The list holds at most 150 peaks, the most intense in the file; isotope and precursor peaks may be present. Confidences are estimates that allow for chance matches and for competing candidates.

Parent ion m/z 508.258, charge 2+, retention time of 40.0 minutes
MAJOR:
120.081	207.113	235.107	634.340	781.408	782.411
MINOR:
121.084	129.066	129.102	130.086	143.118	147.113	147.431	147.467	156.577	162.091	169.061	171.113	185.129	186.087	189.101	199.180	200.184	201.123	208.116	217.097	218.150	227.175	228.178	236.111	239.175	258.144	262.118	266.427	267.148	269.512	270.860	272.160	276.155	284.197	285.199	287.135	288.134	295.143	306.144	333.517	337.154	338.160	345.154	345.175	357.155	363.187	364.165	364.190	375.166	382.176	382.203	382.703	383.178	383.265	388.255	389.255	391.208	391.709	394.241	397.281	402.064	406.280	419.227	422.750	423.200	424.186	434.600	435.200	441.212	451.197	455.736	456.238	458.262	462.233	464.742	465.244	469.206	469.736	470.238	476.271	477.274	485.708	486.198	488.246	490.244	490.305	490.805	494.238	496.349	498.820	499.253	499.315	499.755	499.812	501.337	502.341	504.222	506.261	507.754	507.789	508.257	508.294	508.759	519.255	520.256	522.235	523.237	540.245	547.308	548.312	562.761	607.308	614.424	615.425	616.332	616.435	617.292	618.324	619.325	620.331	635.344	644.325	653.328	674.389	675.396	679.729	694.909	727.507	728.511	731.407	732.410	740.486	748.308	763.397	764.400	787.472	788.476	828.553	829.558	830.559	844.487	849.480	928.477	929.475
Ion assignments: 147.113 y1 +K | 276.155 y2 +E | 363.187 y3 +S | 476.271 y4 +I | 547.308 y5 +A | 634.340 y6 +S | 781.408 y7 +F | 391.208 y7(2+) | 928.477 y8 +F | 464.742 y8(2+) | 235.107 b2 +SF | 382.176 b3 +F | 469.206 b4 +S | 540.245 b5 +A | 653.328 b6 +I | 129.102 y1-H2O | 130.086 y1-NH3 | 258.144 y2-H2O | 345.175 y3-H2O | 458.262 y4-H2O | 616.332 y6-H2O | 763.397 y7-H2O | 382.203 y7-H2O(2+) | 455.736 y8-H2O(2+) | 217.097 b2-H2O | 364.165 b3-H2O | 451.197 b4-H2O | 522.235 b5-H2O | 207.113 a2 | 441.212 a4 | 499.253 precursor-H2O(2+) | 508.257 precursor(2+) | 185.129 internal-AI | 201.123 internal-IS | 267.148 internal-FF-CO | 272.160 internal-SAI | 288.134 internal-FSA-H2O | 295.143 internal-FF | 306.144 internal-FSA | 419.227 internal-FSAI | 120.081 imm. F | 121.084 imm. F+i | 208.116 a2+i | 236.111 b2+i | 364.190 y3+i | 382.703 y7-H2O(2+)+i | 383.178 b3+i | 391.709 y7(2+)+i | 456.238 y8-H2O(2+)+i | 465.244 y8(2+)+i | 477.274 y4+i | 499.755 precursor-H2O(2+)+i | 508.759 precursor(2+)+i | 523.237 b5-H2O+i | 548.312 y5+i | 635.344 y6+i | 764.400 y7-H2O+i | 782.411 y7+i | 929.475 y8+i
Rank 1: SFFSAISEK - secure
PTMs: none | Calculated monoisotopic mass: 1014.5022 Da | Intensity explained: 91%

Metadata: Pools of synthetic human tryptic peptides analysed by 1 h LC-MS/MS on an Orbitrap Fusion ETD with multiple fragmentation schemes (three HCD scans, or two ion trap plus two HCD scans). Frag. method: HCD. These are synthetic peptides, not a digest.